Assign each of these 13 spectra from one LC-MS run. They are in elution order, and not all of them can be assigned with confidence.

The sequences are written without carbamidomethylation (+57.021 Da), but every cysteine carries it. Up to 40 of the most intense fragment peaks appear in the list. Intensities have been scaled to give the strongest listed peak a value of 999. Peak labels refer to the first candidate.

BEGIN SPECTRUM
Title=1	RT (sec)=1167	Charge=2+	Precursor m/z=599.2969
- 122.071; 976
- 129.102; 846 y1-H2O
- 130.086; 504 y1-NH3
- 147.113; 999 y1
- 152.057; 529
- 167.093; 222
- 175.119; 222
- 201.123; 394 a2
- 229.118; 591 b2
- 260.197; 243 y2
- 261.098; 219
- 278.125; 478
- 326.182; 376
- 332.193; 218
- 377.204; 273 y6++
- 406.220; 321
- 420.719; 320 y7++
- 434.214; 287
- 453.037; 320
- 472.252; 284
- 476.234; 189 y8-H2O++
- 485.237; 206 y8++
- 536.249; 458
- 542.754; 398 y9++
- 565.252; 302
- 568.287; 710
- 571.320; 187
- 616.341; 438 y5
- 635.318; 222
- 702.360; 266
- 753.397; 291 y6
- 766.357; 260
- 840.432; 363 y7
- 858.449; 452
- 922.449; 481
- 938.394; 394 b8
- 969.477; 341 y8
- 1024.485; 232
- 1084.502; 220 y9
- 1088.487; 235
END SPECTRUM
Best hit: LDESHNQNLK
Probability correct: 99%
Other contenders: none in contention
Calculated monoisotopic mass: 1196.5786 Da; Precursor mass error: +0.6 ppm; Cleavages seen: 7 of 9

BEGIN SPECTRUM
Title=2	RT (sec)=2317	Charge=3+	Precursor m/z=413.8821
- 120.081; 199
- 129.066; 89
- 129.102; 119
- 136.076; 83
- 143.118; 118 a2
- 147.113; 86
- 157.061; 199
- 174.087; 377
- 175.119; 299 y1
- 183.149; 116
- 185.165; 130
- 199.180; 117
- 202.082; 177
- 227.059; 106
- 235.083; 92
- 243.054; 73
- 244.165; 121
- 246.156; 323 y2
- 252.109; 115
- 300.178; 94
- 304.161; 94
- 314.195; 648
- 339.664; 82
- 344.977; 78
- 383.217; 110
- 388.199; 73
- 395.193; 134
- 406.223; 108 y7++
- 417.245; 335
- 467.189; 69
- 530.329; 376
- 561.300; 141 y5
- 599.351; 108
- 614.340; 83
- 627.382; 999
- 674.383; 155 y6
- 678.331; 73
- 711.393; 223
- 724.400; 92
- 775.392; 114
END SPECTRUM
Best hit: VAEEHLTVDAR
Probability correct: 99%
Other contenders: none in contention
Calculated monoisotopic mass: 1238.6255 Da; Precursor mass error: -0.8 ppm; Cleavages seen: 5 of 10

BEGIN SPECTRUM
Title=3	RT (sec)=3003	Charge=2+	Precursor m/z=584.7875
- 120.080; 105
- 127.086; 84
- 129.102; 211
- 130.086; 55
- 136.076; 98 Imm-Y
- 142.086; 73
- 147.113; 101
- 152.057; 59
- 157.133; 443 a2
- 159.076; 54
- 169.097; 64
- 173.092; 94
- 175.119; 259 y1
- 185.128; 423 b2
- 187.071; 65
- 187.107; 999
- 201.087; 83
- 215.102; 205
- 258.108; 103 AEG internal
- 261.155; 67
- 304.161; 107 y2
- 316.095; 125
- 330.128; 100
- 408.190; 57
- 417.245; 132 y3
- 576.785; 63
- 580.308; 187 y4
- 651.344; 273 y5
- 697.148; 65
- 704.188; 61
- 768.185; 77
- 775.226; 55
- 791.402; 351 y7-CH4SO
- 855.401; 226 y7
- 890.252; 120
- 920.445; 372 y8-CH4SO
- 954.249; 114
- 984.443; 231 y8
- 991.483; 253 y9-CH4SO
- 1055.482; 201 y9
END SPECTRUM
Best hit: IAEGM(ox)AYIER
Probability correct: 99%
Other contenders: none in contention
Calculated monoisotopic mass: 1167.5594 Da; Precursor mass error: +0.9 ppm; Cleavages seen: 8 of 9

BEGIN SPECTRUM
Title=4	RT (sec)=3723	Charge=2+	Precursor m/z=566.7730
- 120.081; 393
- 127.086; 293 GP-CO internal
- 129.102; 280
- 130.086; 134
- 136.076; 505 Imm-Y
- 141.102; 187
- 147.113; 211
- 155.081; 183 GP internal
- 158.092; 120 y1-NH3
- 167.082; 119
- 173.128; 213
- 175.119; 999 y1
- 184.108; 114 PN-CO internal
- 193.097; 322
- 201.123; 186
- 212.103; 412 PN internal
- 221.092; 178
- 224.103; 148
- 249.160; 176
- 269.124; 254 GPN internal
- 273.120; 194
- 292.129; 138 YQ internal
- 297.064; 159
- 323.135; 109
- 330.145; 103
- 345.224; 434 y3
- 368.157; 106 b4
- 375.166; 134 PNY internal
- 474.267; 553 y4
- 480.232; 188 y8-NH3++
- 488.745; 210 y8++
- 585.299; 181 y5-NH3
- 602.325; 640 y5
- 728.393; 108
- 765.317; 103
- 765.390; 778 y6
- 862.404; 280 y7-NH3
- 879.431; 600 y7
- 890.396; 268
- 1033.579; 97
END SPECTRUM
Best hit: (ac)-GGPNYQEGLR
Probability correct: 90%
Other contenders: none in contention
Calculated monoisotopic mass: 1131.5309 Da; Precursor mass error: +0.5 ppm; Cleavages seen: 7 of 9

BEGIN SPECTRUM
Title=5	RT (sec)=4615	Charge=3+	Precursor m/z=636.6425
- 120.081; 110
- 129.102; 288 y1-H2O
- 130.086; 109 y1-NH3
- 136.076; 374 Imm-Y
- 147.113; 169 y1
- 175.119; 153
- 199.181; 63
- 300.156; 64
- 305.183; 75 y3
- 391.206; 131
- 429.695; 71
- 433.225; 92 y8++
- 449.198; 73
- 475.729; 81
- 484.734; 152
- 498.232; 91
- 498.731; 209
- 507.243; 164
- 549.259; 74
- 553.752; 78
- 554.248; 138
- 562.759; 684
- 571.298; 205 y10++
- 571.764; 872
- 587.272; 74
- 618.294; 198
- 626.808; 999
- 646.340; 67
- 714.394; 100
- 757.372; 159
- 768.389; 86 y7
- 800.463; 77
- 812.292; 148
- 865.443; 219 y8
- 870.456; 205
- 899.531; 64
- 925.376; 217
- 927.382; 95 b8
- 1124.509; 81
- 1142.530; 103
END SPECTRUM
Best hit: DKYGNEGYIPSNYVTGK selected as M+3
Probability correct: 90%
Other contenders: none in contention
Calculated monoisotopic mass: 1903.8952 Da; Cleavages seen: 6 of 16

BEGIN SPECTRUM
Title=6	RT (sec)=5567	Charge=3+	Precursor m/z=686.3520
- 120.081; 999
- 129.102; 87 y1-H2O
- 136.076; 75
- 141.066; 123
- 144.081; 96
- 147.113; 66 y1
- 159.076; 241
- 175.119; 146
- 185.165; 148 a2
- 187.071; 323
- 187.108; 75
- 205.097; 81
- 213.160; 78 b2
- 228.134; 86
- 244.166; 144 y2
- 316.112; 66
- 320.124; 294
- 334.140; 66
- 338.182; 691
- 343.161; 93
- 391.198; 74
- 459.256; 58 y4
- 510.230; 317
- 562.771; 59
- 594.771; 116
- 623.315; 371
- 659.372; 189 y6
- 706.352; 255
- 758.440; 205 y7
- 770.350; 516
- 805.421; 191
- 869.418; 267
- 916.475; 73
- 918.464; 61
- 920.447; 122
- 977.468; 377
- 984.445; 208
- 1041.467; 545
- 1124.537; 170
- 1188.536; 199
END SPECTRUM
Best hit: IVDEAINEDNSVVSLSQPK
Probability correct: 90%
Other contenders: none in contention
Calculated monoisotopic mass: 2056.0324 Da; Precursor mass error: +0.8 ppm; Cleavages seen: 6 of 18

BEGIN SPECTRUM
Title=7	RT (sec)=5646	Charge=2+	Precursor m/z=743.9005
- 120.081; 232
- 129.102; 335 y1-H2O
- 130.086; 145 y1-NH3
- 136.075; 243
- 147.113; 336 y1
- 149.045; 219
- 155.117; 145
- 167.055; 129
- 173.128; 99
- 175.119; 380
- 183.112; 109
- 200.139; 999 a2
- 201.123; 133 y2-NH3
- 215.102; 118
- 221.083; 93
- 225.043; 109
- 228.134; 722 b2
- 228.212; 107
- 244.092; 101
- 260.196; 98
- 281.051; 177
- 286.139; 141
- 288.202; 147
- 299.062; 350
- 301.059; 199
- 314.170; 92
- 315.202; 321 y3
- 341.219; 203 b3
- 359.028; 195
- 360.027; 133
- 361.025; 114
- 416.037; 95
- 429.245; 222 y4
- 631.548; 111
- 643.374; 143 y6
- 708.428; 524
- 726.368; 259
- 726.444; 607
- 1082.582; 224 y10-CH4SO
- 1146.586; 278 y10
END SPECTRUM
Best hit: NLIN(deam)QM(ox)LTINPAK
Probability correct: 50%
Other contenders: NLINQ(deam)M(ox)LTINPAK, 45%
Localization is not certain.

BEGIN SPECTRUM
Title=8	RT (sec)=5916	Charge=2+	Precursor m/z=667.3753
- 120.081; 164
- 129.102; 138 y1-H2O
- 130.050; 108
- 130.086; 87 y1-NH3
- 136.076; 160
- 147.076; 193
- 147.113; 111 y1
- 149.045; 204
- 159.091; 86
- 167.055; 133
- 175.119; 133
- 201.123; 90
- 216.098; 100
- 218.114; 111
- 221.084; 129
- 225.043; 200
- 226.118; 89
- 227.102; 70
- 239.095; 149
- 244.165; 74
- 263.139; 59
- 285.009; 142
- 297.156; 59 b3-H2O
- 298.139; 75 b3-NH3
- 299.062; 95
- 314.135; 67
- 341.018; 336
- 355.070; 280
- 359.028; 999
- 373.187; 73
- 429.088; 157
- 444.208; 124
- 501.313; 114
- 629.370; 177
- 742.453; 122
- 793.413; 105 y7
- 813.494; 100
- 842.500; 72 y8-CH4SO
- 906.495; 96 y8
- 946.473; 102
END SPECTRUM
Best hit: VSQLLTLM(ox)DGLK
Probability correct: 85%
Other contenders: none in contention
Calculated monoisotopic mass: 1332.7323 Da; Precursor mass error: +2.8 ppm; Cleavages seen: 3 of 11

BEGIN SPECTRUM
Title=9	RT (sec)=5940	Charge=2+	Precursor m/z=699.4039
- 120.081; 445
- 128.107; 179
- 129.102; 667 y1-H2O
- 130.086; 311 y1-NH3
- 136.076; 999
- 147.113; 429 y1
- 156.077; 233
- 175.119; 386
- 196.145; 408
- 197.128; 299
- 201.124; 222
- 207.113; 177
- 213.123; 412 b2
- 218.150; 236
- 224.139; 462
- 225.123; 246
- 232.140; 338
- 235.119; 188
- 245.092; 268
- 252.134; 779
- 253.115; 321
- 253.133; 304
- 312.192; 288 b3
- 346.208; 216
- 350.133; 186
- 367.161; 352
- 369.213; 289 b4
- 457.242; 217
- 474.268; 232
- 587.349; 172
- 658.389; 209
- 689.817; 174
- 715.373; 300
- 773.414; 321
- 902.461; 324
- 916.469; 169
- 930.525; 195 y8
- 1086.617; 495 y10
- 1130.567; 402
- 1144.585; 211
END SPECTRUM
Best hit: (ac)-GIVGVENVAELKK
Probability correct: 25%
Other contenders: none in contention

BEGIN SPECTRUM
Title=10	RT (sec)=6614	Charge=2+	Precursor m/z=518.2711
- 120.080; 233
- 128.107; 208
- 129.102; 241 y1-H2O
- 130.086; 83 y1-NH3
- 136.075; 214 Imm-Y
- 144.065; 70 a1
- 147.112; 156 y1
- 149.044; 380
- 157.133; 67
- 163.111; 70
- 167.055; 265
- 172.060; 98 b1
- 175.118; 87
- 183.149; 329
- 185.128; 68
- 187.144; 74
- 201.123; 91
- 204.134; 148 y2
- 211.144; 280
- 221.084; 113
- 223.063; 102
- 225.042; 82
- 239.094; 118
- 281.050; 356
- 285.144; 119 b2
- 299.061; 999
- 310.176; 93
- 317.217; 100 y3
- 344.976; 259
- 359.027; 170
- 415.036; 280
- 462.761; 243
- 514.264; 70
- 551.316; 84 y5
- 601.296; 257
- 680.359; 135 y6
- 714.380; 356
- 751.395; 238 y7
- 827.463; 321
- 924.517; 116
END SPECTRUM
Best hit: (ac)-EIAEAYLGK
Probability correct: 90%
Other contenders: none in contention
Calculated monoisotopic mass: 1034.5284 Da; Precursor mass error: -0.8 ppm; Cleavages seen: 7 of 8

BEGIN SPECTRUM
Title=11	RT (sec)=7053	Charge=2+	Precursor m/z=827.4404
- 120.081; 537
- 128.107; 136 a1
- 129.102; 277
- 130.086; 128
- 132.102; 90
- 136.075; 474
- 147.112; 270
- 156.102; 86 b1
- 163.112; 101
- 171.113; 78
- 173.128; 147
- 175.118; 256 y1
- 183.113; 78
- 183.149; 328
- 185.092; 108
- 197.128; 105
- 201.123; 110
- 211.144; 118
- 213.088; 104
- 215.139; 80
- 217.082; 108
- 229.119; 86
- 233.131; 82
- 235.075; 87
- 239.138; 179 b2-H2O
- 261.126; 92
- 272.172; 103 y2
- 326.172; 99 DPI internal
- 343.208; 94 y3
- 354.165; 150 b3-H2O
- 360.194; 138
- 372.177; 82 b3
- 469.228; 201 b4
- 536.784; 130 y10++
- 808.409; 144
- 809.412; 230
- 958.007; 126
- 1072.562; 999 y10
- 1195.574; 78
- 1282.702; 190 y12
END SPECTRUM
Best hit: (ac)-LTDPIPTTETSIAPR
Probability correct: 85%
Other contenders: none in contention
Calculated monoisotopic mass: 1652.8621 Da; Precursor mass error: +2.5 ppm; Cleavages seen: 7 of 14

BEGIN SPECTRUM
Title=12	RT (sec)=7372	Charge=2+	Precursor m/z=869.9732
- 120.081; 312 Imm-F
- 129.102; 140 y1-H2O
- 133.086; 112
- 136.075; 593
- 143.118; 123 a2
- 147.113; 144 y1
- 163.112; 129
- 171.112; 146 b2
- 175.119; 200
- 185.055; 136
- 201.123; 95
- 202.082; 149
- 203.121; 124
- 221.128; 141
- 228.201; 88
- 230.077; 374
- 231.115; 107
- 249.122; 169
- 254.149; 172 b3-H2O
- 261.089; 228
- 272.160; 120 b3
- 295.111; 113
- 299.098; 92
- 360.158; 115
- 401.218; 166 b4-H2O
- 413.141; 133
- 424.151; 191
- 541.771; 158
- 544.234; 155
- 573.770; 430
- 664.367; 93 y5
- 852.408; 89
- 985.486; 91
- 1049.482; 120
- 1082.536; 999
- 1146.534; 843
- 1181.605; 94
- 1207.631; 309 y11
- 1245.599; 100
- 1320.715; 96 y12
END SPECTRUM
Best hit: AVTFIGNSTAIQELFK
Probability correct: 90%
Other contenders: none in contention
Calculated monoisotopic mass: 1737.9301 Da; Precursor mass error: +1.0 ppm; Cleavages seen: 6 of 15

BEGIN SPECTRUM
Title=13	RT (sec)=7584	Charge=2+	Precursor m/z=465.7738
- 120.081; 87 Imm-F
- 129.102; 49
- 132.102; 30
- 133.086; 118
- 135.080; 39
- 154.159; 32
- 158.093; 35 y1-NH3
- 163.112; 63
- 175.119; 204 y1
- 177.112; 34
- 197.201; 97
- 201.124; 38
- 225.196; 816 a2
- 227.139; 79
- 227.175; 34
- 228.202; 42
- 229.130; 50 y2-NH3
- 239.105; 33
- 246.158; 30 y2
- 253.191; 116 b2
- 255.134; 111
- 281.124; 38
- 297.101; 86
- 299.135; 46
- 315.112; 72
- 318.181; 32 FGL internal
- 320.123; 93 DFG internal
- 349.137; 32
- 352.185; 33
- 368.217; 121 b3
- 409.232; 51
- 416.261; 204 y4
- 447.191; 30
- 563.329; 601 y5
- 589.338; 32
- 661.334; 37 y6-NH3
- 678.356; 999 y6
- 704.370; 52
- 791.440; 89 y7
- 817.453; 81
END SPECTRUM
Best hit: (+26)-ILDFGLAR
Probability correct: 85%
Other contenders: none in contention
Calculated monoisotopic mass: 929.5335 Da; Precursor mass error: -0.4 ppm; Cleavages seen: 6 of 7

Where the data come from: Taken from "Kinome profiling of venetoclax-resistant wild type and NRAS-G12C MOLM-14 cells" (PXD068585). Organism: Homo sapiens. Sample details: strain: MOLM-14; material: cells; genotype: NRAS G12C; extract: multiplexed kinase inhibitor bead enrichment. Enzyme: trypsin. Peptides were fragmented with HCD and the spectra were recorded on Q Exactive HF.